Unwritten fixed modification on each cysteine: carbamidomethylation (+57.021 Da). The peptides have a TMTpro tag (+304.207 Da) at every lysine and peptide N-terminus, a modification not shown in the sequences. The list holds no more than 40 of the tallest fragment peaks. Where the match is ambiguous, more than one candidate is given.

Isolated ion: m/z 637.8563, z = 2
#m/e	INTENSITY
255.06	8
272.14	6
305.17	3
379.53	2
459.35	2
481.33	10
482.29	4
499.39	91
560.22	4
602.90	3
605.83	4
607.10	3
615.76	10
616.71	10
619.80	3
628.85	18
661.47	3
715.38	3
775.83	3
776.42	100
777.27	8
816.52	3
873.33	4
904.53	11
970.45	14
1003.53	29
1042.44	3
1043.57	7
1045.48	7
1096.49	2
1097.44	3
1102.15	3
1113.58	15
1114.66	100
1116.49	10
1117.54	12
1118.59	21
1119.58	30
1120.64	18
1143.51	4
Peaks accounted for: y(2) +PR at 272.14 | y(4) +QV at 499.39 | y(6) +TD at 715.38 | y(7) +T at 816.52 | y(8) +G at 873.33 | b(2) +PG at 459.35 | b(3) +T at 560.22 | b(4) +T at 661.47 | b(5) +D at 776.42 | b(6) +Q at 904.53 | b(7) +V at 1003.53 | y(2)-NH3 at 255.06 | y(4)-H2O at 481.33 | p-H2O²⁺ at 628.85 | b(5)+i at 777.27
Candidates:
1. PGTTDQVPR [0.99]
Calculated mass: 1273.6951 Da | Precursor error: +2.3 ppm | Explained intensity: 51% | Bonds covered: 7 of 8 | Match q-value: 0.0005 | Protein: Dihydropyrimidinase-like 3 (Dpysl3, E9PWE8) | Organism: Mus musculus | Measured neutral mass: 1273.698 Da | Residues the ladder does not order: P8-R9

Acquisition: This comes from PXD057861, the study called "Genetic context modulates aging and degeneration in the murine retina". The biological source of the sample is Mus musculus. The sample: material: retina; mixed conditions: nine mouse strains at 4, 12 and 18 months, both sexes, plus pooled carrier channel. The peptides come from proteins digested with trypsin. Fragment spectra were generated by CID and measured on Orbitrap Eclipse. MS2 resolution: low (0.5 m/z tolerance).